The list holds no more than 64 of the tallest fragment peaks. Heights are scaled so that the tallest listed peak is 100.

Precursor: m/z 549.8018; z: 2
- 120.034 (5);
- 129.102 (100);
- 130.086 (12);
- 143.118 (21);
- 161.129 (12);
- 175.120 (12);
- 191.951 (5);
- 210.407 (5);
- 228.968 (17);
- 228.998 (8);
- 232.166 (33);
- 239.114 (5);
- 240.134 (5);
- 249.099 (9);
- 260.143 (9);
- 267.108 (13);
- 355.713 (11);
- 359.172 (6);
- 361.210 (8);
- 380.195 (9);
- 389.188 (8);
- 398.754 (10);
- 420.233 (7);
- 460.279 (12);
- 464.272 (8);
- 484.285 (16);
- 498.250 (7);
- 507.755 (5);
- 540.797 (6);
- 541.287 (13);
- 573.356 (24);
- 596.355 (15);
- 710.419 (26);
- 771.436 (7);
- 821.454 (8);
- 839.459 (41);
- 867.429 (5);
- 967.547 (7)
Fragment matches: -
Match: unassigned
Neutral mass: 1097.589 Da

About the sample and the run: Recorded for this sample: organism: Metallosphaera javensis; material: whole cells; treatment: none (host monoculture). enzyme=trypsin. The measurements used Orbitrap Exploris 480 as the mass spectrometer and HCD for fragmentation.